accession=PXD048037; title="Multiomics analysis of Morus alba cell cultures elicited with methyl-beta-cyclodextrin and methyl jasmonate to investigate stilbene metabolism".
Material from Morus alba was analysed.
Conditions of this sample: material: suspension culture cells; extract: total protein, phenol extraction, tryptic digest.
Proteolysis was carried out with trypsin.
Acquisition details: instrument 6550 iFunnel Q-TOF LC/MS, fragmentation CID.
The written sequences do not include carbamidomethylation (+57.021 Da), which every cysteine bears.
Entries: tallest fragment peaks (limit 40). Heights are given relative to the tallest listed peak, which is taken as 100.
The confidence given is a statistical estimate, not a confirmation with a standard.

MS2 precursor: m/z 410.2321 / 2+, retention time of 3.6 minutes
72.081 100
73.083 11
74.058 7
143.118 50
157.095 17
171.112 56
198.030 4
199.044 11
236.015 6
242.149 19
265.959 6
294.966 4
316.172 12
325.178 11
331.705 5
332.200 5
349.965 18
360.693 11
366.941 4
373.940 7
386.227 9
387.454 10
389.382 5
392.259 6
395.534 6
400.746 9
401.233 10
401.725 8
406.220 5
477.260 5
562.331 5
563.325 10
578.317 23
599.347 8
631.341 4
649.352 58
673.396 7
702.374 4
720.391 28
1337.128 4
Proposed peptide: VAATASTAK [highly likely, 95%]
Precursor error: -0.2 ppm; Bond coverage: 4 of 8; Source protein: Quinone oxidoreductase-like protein (L484_020497, W9S0M4); Neutral mass: 818.450 Da
Fragment annotation:
72.081 100 Imm-V
73.083 11 Imm-V isotope
74.058 7 ?
143.118 50 a2+
157.095 17 ?
171.112 56 b2+
198.030 4 ?
199.044 11 ?
236.015 6 ?
242.149 19 b3+
265.959 6 ?
294.966 4 ?
316.172 12 y7-H2O++
325.178 11 y7++
331.705 5 ?
332.200 5 ?
349.965 18 ?
360.693 11 y8++
366.941 4 ?
373.940 7 ?
386.227 9 ?
387.454 10 ?
389.382 5 ?
392.259 6 ?
395.534 6 ?
400.746 9 ?
401.233 10 precursor-H2O++
401.725 8 precursor-NH3++
406.220 5 ?
477.260 5 y5+
562.331 5 ?
563.325 10 ?
578.317 23 y6+
599.347 8 ?
631.341 4 y7-H2O+
649.352 58 y7+
673.396 7 ?
702.374 4 y8-H2O+
720.391 28 y8+
1337.128 4 ?